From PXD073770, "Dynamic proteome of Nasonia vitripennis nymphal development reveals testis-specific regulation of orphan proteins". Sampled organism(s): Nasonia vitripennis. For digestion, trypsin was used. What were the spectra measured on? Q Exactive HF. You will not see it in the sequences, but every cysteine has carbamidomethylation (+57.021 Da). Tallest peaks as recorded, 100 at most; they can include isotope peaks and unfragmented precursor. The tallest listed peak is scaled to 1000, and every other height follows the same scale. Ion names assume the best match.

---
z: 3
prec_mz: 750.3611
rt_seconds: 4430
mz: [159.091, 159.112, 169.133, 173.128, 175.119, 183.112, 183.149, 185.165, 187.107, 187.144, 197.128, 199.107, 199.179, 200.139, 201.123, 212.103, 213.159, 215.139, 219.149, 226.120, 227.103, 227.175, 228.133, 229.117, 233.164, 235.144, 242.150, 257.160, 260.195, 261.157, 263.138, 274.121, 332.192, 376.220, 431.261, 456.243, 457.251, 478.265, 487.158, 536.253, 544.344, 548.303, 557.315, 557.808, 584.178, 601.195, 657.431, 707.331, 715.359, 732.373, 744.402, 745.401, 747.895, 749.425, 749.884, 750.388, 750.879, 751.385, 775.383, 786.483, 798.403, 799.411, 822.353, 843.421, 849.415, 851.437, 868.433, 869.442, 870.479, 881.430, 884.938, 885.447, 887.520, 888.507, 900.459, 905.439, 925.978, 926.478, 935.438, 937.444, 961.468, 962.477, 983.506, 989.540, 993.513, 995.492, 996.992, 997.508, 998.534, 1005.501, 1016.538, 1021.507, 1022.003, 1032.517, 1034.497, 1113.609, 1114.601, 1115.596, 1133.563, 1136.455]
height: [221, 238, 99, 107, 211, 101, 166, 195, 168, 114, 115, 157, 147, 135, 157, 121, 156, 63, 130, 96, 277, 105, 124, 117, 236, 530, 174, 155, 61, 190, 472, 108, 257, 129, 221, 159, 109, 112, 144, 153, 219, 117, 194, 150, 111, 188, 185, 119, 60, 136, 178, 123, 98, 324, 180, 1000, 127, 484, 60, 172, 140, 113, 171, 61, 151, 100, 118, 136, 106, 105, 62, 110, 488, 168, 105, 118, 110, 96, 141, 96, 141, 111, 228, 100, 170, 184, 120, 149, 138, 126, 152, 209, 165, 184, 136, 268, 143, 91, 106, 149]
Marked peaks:
200.139,y2-H2O+
201.123,y2-NH3+
235.144,a2+
263.138,b2+
332.192,y3+
376.220,b3+
431.261,y4+
487.158,int. PNCD
536.253,b4+
544.344,y5+
548.303,y10-H2O++
557.315,y10++
657.431,y6+
786.483,y7+
870.479,y8-NH3+
887.520,y8+
998.534,y9-H2O+
1034.497,y18-H2O++
1113.609,y10+
1136.455,b9+
ID: YVLCPNCDNPETELLVNAK - near certain
Modifications: only the fixed ones
Chemical formula: C96H153N25O33S2
Calculated mass: 2248.0504 Da
Explained intensity: 26%
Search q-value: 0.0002
Observed mass: 2248.061 Da
Stretches of unproven order: Y1-V2, P5-N9, P10-E11, N17-K19